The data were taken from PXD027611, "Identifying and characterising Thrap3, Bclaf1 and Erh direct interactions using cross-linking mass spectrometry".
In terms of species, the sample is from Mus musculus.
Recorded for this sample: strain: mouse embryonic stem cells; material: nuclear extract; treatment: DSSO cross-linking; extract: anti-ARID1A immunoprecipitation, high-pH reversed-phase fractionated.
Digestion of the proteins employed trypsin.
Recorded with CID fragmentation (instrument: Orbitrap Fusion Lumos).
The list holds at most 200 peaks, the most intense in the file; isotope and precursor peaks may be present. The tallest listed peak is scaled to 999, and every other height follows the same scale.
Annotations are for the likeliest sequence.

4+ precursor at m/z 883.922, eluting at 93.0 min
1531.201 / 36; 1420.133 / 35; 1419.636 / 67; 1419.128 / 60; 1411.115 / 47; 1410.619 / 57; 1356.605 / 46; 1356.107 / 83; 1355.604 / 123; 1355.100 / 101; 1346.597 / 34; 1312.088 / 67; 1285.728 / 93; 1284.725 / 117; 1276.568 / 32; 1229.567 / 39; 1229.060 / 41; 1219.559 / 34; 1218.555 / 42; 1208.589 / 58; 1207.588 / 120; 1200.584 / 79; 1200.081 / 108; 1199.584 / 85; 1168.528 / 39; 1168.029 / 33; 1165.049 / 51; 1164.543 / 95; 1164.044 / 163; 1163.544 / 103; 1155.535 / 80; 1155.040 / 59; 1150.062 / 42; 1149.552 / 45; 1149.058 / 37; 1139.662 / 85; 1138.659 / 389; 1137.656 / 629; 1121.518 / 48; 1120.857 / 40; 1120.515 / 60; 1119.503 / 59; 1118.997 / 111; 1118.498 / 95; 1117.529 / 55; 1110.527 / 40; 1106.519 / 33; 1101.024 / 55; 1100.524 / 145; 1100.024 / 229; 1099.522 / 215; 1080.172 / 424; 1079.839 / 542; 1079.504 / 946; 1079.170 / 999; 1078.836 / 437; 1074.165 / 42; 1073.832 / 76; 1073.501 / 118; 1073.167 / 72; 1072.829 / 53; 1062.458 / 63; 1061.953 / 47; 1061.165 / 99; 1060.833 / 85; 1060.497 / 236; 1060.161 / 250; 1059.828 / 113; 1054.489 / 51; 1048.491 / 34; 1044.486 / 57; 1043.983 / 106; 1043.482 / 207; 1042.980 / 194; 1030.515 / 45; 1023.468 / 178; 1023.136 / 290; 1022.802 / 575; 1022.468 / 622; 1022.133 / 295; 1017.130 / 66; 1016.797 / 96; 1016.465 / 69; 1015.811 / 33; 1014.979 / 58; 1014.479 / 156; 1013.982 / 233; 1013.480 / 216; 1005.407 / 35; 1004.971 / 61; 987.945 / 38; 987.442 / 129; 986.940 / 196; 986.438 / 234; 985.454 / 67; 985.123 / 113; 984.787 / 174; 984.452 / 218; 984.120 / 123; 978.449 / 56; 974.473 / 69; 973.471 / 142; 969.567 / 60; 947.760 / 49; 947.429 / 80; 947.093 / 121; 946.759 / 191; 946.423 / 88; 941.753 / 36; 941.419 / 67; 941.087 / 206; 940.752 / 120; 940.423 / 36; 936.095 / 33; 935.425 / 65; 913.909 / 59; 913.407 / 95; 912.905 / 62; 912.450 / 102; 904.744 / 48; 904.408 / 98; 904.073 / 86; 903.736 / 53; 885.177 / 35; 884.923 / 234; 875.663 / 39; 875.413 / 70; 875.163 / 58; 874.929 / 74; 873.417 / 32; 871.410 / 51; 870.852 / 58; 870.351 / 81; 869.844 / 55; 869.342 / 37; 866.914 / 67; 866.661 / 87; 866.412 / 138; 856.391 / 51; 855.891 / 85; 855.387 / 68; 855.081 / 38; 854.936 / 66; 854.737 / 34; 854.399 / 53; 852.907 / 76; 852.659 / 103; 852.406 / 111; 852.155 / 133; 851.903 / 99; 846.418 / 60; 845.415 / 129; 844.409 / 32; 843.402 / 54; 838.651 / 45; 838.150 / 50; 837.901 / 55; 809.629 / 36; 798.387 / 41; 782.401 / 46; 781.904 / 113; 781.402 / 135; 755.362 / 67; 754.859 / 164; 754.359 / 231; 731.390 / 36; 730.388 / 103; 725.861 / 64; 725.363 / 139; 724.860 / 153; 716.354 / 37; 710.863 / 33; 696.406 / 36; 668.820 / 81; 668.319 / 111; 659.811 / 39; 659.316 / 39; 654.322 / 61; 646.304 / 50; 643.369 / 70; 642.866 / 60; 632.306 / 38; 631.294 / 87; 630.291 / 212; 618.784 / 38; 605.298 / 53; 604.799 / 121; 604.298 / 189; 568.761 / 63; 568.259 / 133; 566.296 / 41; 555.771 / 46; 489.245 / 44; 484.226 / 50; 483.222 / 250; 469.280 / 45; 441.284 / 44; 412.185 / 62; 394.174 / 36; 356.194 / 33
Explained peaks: y4 (489.245); y6 (730.388); y7 (845.415); y8 (973.471); y9 (1110.527); y9^2 (555.771); y10 (1207.588); y10^2 (604.298); y12^2 (754.359); y14^2 (855.387); y15^2 (912.905); y16^2 (986.438); y17^2 (1042.980); y18^2 (1099.522); y19^2 (1149.058); y20^2 (1199.584); y23^2 (1355.100); y23^3 (903.736); y24^2 (1419.128); y24^3 (946.423); y25^3 (984.120); y26^3 (1022.133); y27^3 (1059.828); y28^3 (1078.836); y30^4 (851.903); b5 (356.194); b6 (469.280); b8 (696.406); y23-17^2 (1346.597); y24-17^2 (1410.619); b7-17 (566.296); b12-17 (1118.498); b13-18 (1218.555); a6 (441.284); y10^2 isotope (604.799); y10^2 2nd isotope (605.298); y6 isotope (731.390); y12^2 isotope (754.859); y12^2 2nd isotope (755.362); y7 isotope (846.418); y30^4 isotope (852.155); y30^4 2nd isotope (852.406); y30^4 3rd isotope (852.659); y14^2 isotope (855.891); y14^2 2nd isotope (856.391); y23^3 isotope (904.073); y23^3 2nd isotope (904.408); y23^3 3rd isotope (904.744); y15^2 isotope (913.407); y15^2 2nd isotope (913.909); y24^3 isotope (946.759); y24^3 2nd isotope (947.093); y24^3 3rd isotope (947.429); y8 isotope (974.473); y25^3 isotope (984.452); y25^3 2nd isotope (984.787); y25^3 3rd isotope (985.123); y16^2 isotope (986.940); y16^2 2nd isotope (987.442); y16^2 3rd isotope (987.945); y26^3 isotope (1022.468); y26^3 2nd isotope (1022.802); y26^3 3rd isotope (1023.136); y17^2 isotope (1043.482); y17^2 2nd isotope (1043.983); y17^2 3rd isotope (1044.486); y27^3 isotope (1060.161); y27^3 2nd isotope (1060.497); y27^3 3rd isotope (1060.833); y28^3 isotope (1079.170); y28^3 2nd isotope (1079.504); y28^3 3rd isotope (1079.839); y18^2 isotope (1100.024); y18^2 2nd isotope (1100.524); y18^2 3rd isotope (1101.024); b12-17 isotope (1119.503); b12-17 2nd isotope (1120.515); b12-17 3rd isotope (1121.518); y19^2 isotope (1149.552); y19^2 2nd isotope (1150.062); y20^2 isotope (1200.081); y20^2 2nd isotope (1200.584); y10 isotope (1208.589); b13-18 isotope (1219.559); y23^2 isotope (1355.604); y23^2 2nd isotope (1356.107); y23^2 3rd isotope (1356.605); y24-17^2 isotope (1411.115); y24^2 isotope (1419.636); y24^2 2nd isotope (1420.133)
Candidate peptides:
* AGGLGLNLQSADTVIIFDSDWNPHQDLQAQDR and a potassium ion in place of a proton (+37.956 Da), position not fixed by the fragments | highly likely
Protein match: SWI/SNF-related matrix-associated actin-dependent regulator of chromatin subfamily A member 4 (Smarca4, Q3TKT4)
Observed mass: 3531.659 Da